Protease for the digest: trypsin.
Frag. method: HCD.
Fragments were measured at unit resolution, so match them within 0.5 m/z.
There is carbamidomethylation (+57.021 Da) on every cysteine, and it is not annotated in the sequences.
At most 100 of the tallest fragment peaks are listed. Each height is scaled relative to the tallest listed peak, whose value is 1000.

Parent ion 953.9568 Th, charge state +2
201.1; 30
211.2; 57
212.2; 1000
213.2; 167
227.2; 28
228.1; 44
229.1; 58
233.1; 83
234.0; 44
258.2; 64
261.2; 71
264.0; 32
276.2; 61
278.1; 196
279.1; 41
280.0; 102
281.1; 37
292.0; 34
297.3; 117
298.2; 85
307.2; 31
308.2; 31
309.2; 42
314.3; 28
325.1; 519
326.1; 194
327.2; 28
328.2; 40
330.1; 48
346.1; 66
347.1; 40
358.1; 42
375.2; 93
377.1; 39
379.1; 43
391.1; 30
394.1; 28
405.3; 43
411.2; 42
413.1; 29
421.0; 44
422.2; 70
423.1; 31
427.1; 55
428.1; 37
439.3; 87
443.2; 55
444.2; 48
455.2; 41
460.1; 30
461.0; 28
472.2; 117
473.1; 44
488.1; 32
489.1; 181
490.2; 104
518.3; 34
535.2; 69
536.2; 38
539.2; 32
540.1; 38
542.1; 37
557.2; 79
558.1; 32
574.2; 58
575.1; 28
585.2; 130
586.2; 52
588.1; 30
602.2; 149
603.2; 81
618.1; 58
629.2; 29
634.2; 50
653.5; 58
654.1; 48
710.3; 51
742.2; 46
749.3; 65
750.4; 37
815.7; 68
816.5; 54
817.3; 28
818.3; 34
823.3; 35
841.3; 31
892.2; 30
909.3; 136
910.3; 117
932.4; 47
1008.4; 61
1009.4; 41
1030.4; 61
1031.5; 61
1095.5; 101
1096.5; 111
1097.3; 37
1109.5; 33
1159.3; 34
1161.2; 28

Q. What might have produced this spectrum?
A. YNPNLPLSVCMENVEK - 99%

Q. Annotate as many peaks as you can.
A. y2 at 276.2; b2 at 278.1; b3 or y3 at 375.2; b4-NH3 or y4-NH3 at 472.2; b4 or y4 at 489.1; a5 at 574.2; b5-NH3 at 585.2; b5-NH3 isotope at 586.2; b5 at 602.2; y6 at 749.3; y6 isotope at 750.4; y7 at 909.3; y8 at 1008.4; y8 isotope at 1009.4; y9 at 1095.5

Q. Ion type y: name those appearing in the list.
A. y2, y6, y7, y8 and y9.

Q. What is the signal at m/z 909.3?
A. What appears at m/z 909.3 is y7, namely the last 7 residues (CMENVEK), charge 1+.

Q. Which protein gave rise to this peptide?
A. Uncharacterized protein YpjQ (ypjQ, P54173), residues 38 to 53.